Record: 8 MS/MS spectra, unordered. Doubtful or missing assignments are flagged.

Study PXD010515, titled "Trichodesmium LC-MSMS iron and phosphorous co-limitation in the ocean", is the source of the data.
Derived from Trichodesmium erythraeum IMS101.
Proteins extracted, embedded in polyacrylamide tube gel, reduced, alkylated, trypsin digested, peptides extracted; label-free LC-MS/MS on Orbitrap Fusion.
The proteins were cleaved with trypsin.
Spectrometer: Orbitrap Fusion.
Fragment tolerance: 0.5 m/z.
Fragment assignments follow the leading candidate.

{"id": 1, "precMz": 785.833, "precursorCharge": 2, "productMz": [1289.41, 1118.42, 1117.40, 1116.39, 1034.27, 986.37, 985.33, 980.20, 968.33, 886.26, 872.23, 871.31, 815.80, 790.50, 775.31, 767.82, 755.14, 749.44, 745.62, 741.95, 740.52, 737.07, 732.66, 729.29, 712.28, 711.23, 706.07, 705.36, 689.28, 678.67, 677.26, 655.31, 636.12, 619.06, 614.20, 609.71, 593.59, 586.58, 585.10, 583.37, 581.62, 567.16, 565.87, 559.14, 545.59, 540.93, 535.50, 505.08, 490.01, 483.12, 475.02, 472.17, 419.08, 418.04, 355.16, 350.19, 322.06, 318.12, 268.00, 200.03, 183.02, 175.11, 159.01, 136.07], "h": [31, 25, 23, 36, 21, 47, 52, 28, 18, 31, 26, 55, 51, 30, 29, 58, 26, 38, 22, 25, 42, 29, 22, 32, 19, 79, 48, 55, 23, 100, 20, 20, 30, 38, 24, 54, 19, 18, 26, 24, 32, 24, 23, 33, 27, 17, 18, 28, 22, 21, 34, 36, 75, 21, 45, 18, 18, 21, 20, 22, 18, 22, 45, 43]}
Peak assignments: 175.11 [y1 +R], 322.06 [y2 +M[Oxidation]], 419.08 [y3 +P], 775.31 [y6 +PC[Carbamidomethyl]V], 636.12 [b5], 318.12 [b3-H2O], 136.07 [Y immonium], 159.01 [W immonium]
What it could be:
1. ATYWNC[Carbamidomethyl]PC[Carbamidomethyl]VPM[Oxidation]R [firm, 99%]
Elemental formula: C67H99N19O19S3
Neutral mass: 1569.651 Da

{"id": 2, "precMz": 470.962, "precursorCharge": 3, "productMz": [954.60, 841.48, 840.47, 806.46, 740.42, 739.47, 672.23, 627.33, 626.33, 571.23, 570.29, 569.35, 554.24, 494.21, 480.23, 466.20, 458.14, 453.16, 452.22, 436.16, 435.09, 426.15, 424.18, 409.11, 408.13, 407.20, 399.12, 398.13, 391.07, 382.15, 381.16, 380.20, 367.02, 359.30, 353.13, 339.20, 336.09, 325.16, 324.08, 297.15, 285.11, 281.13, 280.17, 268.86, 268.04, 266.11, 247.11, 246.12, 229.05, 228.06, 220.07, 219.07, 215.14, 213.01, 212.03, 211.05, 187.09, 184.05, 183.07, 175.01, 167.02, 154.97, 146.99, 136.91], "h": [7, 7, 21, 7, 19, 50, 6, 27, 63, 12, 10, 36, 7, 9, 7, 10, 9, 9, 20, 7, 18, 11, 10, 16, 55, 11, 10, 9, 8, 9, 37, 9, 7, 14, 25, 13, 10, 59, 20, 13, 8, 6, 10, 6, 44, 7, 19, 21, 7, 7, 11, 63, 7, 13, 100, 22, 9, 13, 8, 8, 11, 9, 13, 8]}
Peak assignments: 146.99 [y1 +K], 246.12 [y2 +V], 359.30 [y3 +I], 569.35 [y5 +PL], 285.11 [y5++], 626.33 [y6 +G], 739.47 [y7 +I], 840.47 [y8 +T], 458.14 [b4], 571.23 [b5 +I], 672.23 [b6 +T], 228.06 [y2-H2O], 554.24 [b5-NH3], 219.07 [a2], 570.29 [y5 M+1], 627.33 [y6 M+1], 740.42 [y7 M+1], 841.48 [y8 M+1]
What it could be:
1. FVPNITIGPLIVK [firm, 99%]
Elemental formula: C69H115N15O16
Neutral mass: 1409.864 Da

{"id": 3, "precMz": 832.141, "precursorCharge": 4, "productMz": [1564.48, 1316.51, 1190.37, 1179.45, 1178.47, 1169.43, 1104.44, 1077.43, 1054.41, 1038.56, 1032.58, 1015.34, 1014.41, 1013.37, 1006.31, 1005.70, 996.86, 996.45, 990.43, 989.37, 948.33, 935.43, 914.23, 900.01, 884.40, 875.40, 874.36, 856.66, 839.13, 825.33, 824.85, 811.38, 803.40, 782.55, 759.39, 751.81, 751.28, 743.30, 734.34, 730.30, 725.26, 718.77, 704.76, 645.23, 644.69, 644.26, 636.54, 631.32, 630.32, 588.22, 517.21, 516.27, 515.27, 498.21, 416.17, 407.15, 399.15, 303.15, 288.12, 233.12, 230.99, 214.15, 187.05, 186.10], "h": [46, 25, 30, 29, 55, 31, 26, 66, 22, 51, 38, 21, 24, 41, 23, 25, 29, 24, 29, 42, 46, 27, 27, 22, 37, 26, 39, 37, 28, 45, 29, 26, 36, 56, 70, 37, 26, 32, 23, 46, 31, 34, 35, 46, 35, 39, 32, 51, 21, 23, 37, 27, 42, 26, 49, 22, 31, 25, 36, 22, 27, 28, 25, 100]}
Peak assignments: 303.15 [y2 +RK], 416.17 [y3 +L], 515.27 [y4 +V], 644.26 [y5 +E], 759.39 [y6 +D], 874.36 [y7 +D], 989.37 [y8 +D], 1104.44 [y9 +D], 1564.48 [y13], 839.13 [y14++ +I], 1005.70 [y17++ +GEF], 214.15 [b2 +NV], 935.43 [b8], 1178.47 [b10 +NE], 751.81 [b13++ +HGE], 825.33 [b14++ +F], 588.22 [b15+++ +I], 996.45 [b17++ +DD], 1169.43 [b20++ +DDD], 856.66 [b22+++ +DD], 498.21 [y4-NH3], 1316.51 [y11-H2O], 186.10 [a2], 725.26 [b6 or y12++], 875.40 [y7 M+1], 990.43 [y8 M+1], 1179.45 [b10 M+1]
What it could be:
1. NVLELRPINEHGEFIDDDDDDDDEVLRK [firm, 99%]
Elemental formula: C140H217N39O55
Neutral mass: 3324.535 Da

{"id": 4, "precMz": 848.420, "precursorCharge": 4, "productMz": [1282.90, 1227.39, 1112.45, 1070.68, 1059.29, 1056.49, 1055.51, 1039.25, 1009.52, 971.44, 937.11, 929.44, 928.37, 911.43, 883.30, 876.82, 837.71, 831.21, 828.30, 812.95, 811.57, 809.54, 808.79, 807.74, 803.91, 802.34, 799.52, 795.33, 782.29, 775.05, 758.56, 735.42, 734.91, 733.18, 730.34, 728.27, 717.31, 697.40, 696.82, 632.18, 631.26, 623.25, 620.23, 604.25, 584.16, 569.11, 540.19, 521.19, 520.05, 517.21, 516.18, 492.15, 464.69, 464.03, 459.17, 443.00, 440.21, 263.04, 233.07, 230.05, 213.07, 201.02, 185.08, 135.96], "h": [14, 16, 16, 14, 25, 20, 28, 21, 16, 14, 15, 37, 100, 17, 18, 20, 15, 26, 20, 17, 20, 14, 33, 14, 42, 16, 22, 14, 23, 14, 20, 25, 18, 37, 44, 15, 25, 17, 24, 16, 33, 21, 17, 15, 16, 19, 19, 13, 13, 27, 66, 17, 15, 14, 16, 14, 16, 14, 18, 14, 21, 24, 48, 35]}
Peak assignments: 459.17 [y4], 230.05 [y4++], 516.18 [y5 +G], 631.26 [y6 +D], 730.34 [y7 +V], 928.37 [y9 +PT], 464.69 [y9++], 1056.49 [y10 +Q], 213.07 [b2 +VI], 443.00 [b4 +DD], 911.43 [y9-NH3], 540.19 [b5-NH3], 185.08 [a2], 517.21 [y5 M+1], 632.18 [y6 M+1], 929.44 [y9 M+1]
What it could be:
1. VIDDNFGLTEGLMTTVHAM[Oxidation]TATQPTVDGPSKK [tentative, 60%]
2. VIDDNFGLTEGLM[Oxidation]TTVHAMTATQPTVDGPSKK [speculative, 30%]
Localization is not certain.
Neutral mass: 3389.651 Da

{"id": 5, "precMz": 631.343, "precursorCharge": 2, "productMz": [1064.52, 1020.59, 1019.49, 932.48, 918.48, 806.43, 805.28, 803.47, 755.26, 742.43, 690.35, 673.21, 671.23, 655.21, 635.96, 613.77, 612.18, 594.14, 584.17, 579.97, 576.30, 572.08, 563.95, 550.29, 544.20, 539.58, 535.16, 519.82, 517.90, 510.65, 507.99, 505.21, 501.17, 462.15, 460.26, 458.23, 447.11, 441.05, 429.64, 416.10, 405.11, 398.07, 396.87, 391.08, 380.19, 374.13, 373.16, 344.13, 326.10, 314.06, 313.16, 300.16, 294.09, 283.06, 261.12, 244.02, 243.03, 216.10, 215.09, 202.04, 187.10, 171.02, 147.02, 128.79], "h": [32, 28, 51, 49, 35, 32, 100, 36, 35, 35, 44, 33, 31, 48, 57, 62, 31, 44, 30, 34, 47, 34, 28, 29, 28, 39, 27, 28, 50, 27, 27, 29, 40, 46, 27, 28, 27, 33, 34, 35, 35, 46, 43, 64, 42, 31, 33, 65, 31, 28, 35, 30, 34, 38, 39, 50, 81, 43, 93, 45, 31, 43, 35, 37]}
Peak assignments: 147.02 [y1 +K], 294.09 [y2 +F], 391.08 [y3 +P], 576.30 [y5 +GK], 690.35 [y6 +N], 805.28 [y7 +D], 918.48 [y8 +L], 1019.49 [y9 +T], 510.65 [y9++], 243.03 [b2 +LE], 344.13 [b3 +T], 373.16 [y3-H2O], 326.10 [b3-H2O], 215.09 [a2], 544.20 [a5], 806.43 [y7 M+1], 1020.59 [y9 M+1]
What it could be:
1. LETLDNGKPFK [firm, 99%]
Elemental formula: C57H92N14O18
Neutral mass: 1260.671 Da

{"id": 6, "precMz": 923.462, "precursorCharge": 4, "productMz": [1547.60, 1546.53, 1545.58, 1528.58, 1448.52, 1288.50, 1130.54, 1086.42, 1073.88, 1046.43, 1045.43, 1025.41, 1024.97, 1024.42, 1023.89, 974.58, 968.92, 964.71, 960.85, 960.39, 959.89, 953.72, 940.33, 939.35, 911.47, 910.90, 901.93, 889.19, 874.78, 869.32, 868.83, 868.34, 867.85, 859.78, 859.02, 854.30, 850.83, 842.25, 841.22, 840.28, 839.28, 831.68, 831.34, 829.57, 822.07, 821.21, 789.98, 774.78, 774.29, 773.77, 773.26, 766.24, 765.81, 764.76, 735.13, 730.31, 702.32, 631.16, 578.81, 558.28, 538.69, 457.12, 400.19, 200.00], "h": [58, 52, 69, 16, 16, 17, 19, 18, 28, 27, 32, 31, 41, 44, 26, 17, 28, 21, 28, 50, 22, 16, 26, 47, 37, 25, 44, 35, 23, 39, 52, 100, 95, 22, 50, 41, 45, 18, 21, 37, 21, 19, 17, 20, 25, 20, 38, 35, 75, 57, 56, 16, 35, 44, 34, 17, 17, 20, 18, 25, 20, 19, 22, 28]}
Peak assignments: 1045.43 [y9], 1448.52 [y14], 1545.58 [y15 +P], 773.26 [y15++], 840.28 [b8], 939.35 [b9 +V], 538.69 [b10++ +H], 1288.50 [b12 +LV], 702.32 [b13++ +N], 730.31 [b14++ +G], 774.29 [b15++ +S], 839.28 [b16++ +M], 868.34 [b17++ +G], 960.39 [b19++ +LA], 1024.42 [b20++ +Q], 1073.88 [b21++ +V], 901.93 [b28+++], 400.19 [y3-NH3], 1528.58 [y15-NH3 or b15-H2O], 841.22 [b8 M+1], 940.33 [b9 M+1], 1546.53 [y15 M+1]
What it could be:
1. GRPTVEAEVHLVNGSMGLAQVPSGASTGSFEAHELR [good, 90%]
Elemental formula: C157H252N48O53S
Neutral mass: 3689.819 Da

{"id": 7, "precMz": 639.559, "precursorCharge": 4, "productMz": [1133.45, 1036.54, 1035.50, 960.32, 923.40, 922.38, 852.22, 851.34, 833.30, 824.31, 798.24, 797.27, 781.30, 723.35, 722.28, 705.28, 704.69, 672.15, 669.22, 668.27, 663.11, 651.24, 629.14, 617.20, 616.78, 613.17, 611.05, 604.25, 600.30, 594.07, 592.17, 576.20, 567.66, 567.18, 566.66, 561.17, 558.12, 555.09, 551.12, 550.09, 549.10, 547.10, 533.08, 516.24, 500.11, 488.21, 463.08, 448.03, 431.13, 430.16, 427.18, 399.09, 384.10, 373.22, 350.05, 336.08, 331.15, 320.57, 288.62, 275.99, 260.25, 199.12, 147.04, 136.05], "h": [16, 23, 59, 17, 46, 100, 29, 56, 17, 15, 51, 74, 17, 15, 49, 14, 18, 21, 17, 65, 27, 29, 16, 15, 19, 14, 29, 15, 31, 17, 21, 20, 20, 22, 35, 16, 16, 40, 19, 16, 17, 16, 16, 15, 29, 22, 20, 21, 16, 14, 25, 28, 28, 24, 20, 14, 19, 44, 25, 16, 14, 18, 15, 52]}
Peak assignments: 147.04 [y1 +K], 260.25 [y2 +L], 373.22 [y3 +L], 488.21 [y4 +D], 651.24 [y5 +Y], 722.28 [y6 +A], 851.34 [y7 +E], 922.38 [y8 +A], 1035.50 [y9 +I], 384.10 [b3 +M[Oxidation]VH], 555.09 [b5 +NG], 668.27 [b6 +I], 797.27 [b7 +E], 399.09 [b7++], 960.32 [b8 +Y], 566.66 [b10++ +GD], 704.69 [b12++ +M[Oxidation]Q], 705.28 [y6-NH3], 833.30 [y7-H2O], 136.05 [Y immonium], 669.22 [b6 M+1], 723.35 [y6 M+1], 852.22 [y7 M+1], 923.40 [y8 M+1], 1036.54 [y9 M+1]
What it could be:
1. M[Oxidation]VHNGIEYGDM[Oxidation]QLIAEAYDLLK [firm, 99%]
Elemental formula: C112H175N27O37S2
Neutral mass: 2554.207 Da

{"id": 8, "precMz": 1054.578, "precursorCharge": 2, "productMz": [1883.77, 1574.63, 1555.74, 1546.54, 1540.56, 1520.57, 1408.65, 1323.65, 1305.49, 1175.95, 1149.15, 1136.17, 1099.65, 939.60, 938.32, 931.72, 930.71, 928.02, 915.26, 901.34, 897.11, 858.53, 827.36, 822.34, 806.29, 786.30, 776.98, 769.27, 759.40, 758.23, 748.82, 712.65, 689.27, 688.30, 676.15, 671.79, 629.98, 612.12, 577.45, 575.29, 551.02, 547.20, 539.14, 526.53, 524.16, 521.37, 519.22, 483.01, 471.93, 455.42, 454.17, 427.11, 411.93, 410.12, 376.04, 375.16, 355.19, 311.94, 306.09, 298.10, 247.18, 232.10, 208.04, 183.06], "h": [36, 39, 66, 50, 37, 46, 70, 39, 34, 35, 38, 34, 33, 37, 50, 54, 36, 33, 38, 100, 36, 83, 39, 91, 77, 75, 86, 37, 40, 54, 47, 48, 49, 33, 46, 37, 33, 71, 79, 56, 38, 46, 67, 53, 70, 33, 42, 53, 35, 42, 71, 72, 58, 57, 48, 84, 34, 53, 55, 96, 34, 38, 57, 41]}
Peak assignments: 375.16 [y3 +DIK], 786.30 [y7], 901.34 [y8 +D], 355.19 [b3 +QPE], 208.04 [b2-H2O]
What it could be:
1. QPEAEEIIAILDQGIIDIK [good, 90%]
Elemental formula: C94H158N22O32
Neutral mass: 2107.141 Da